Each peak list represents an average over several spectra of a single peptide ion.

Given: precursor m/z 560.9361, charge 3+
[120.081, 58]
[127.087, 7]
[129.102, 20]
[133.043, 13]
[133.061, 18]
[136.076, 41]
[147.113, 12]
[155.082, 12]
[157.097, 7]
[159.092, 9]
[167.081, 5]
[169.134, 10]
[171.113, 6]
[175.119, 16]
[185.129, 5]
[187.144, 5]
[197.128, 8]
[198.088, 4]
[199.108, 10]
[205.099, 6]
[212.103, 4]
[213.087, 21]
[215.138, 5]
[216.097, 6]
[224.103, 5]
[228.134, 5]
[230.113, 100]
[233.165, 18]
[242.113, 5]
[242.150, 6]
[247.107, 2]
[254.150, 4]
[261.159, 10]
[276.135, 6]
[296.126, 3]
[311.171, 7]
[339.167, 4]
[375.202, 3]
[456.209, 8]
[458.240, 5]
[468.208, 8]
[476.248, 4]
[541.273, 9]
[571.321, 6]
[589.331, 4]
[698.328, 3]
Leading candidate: FLNTLYTMGPSPEPN
Est. probability: 0.99
Not ruled out: -
Theoretical neutral mass: 1679.7865 Da; Intensity explained: 69%; Bonds covered: 7 of 14; Species: Escherichia coli; Order not fixed by the main ion series: F1-L2, Y6-S11, P12-E13
Explained peaks: 230.113 -> y2 | 120.081 -> imm. F | 136.076 -> imm. Y | 213.087 -> y2-NH3 | 133.061 -> y1 | 233.165 -> a2 | 155.082 -> int GP | 261.159 -> b2 | 456.209 -> y4 | 197.128 -> int TL-H2O | 127.087 -> int GP-CO | 216.097 -> int NT | 571.321 -> b5-H2O | 224.103 -> int GPS-H2O | 187.144 -> int TL-CO | 458.240 -> b4-H2O | 242.113 -> int GPS | 228.134 -> int LN | 215.138 -> int TL | 476.248 -> b4 | 198.088 -> int NT-H2O | 212.103 -> y2-H2O | 589.331 -> b5 | 339.167 -> int GPSP | 375.202 -> b3

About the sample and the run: Source organism: Escherichia coli. The spectra were recorded with HCD fragmentation.